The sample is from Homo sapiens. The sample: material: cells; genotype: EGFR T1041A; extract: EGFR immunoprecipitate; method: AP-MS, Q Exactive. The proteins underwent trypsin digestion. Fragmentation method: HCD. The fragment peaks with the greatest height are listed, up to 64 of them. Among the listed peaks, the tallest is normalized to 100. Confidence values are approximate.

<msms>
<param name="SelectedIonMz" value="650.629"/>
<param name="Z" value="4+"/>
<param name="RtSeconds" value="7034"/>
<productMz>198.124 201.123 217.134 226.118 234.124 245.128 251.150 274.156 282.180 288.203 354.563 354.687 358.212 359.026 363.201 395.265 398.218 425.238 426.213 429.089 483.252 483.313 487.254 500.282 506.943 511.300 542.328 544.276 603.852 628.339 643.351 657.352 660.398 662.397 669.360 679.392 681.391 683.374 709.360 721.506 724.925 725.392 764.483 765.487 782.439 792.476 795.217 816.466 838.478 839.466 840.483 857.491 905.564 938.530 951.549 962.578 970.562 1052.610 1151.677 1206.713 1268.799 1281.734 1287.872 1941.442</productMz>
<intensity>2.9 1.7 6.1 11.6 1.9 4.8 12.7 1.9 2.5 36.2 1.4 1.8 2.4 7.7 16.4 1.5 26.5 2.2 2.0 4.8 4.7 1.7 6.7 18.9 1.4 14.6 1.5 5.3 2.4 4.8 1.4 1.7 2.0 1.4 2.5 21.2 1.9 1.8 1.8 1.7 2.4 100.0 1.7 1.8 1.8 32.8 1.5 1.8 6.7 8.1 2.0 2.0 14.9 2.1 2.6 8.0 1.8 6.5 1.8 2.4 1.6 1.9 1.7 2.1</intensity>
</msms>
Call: LHFIPALIGPFLEVTLIPQPDLR
Confidence: very high
Theoretical neutral mass: 2598.4938 Da | From protein: Dedicator of cytokinesis protein 4 (DOCK4, Q8N1I0) | Location: 1060-1082 | Protein's organism: Homo sapiens
Fragment matches: 198.124 (PQ-CO internal), 201.123 (VT internal), 217.134 (PF-CO internal), 226.118 (PQ internal), 245.128 (PF internal), 251.150 (b2), 282.180 (IPA internal), 288.203 (y2), 354.687 (y6-NH3++), 358.212 (FIP internal), 363.201 (y6++), 395.265 (IPAL internal), 398.218 (b3), 483.252 (y4-NH3), 487.254 (PFLE internal), 500.282 (y4), 511.300 (b4), 603.852 (b11++), 628.339 (y5), 660.398 (b12++), 679.392 (b6), 724.925 (b13++), 725.392 (y6), 764.483 (a7), 792.476 (b7), 838.478 (y7), 839.466 (y15-NH3++), 905.564 (b8), 962.578 (b9), 1052.610 (y9), 1151.677 (y10), 1206.713 (b11)